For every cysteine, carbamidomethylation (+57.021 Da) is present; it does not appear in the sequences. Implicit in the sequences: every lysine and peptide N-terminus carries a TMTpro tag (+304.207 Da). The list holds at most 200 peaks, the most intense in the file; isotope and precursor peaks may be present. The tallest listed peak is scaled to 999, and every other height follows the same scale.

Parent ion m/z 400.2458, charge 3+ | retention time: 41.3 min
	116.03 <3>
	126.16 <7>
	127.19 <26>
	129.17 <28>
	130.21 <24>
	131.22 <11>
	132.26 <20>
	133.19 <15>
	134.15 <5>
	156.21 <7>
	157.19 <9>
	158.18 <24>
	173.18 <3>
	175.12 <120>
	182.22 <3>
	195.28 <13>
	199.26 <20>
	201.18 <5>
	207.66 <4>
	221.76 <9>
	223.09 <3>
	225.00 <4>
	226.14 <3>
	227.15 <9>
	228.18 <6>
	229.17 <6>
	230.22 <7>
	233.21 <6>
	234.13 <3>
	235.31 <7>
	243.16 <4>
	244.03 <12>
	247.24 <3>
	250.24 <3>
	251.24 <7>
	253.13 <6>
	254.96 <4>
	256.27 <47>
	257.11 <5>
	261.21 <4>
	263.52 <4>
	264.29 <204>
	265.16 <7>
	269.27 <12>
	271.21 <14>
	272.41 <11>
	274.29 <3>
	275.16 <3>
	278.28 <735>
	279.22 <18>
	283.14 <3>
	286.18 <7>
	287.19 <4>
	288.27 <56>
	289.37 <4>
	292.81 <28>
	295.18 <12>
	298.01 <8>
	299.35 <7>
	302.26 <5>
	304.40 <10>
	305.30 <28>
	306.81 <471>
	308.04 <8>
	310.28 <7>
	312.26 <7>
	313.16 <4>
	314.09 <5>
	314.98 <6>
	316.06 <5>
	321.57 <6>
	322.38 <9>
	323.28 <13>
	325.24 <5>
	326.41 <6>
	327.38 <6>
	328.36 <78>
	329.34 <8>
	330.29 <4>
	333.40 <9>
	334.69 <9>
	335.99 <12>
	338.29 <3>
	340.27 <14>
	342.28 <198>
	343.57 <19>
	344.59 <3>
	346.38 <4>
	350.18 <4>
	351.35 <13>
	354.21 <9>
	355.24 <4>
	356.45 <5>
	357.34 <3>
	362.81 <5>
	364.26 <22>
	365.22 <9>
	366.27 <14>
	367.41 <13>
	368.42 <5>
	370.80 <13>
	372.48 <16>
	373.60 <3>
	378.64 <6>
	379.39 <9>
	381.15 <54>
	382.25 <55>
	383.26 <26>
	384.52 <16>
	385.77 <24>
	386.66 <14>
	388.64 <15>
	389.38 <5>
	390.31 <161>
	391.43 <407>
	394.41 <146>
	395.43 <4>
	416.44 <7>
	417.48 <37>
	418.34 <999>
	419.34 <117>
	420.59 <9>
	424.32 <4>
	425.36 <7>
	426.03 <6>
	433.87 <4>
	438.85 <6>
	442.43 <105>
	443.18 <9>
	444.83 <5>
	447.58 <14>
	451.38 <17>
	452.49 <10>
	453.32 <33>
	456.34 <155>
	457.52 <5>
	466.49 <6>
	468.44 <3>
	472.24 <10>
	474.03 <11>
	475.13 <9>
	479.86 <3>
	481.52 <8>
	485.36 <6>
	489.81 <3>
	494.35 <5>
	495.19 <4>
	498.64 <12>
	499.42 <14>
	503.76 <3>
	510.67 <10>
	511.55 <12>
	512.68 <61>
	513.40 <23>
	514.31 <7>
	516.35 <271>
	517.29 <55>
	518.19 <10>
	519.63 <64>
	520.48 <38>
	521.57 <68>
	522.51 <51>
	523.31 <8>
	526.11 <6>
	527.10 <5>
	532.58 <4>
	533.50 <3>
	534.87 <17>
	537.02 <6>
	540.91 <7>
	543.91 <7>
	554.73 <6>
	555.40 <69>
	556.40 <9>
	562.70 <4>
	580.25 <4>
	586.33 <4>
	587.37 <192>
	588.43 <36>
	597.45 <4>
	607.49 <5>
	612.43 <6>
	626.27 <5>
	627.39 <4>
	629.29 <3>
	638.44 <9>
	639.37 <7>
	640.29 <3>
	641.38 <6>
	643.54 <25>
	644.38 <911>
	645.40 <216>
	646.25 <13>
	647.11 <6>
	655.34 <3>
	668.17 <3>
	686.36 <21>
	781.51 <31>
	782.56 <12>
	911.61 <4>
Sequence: IHGADIIR, very high, 99%
Calculated mass: 1197.7154 Da
Error: +0.1 ppm
Matched intensity: 71%
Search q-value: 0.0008
Neutral mass: 1197.716 Da
Order taken from the database: D5-I6
Fragment ions:
* 175.12 = y1
* 288.27 = y2
* 516.35 = y4
* 587.37 = y5
* 644.38 = y6
* 781.51 = y7
* 391.43 = y7²⁺
* 418.34 = b1
* 555.40 = b2
* 278.28 = b2²⁺
* 306.81 = b3²⁺
* 342.28 = b4²⁺
* 456.34 = b6²⁺
* 158.18 = y1-NH3
* 382.25 = y7-H2O²⁺
* 390.31 = a1
* 394.41 = parent-H2O³⁺
* 419.34 = b1 iso1
* 517.29 = y4 iso1
* 556.40 = b2 iso1
* 588.43 = y5 iso1
* 645.40 = y6 iso1
* 782.56 = y7 iso1

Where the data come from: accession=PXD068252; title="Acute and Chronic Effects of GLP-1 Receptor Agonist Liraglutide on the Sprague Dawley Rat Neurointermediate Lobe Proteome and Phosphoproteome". Material from Rattus norvegicus was analysed. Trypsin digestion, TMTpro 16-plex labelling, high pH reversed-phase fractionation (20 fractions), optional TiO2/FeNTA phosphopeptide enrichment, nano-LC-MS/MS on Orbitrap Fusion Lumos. Recorded for this sample: material: neurointermediate lobe of pituitary; strain: Sprague Dawley; fraction: 10. Peptides were generated by digestion with trypsin. Fragmentation was carried out by CID, with Orbitrap Fusion Lumos as the instrument. The fragment scans are low resolution (about ±0.5 m/z).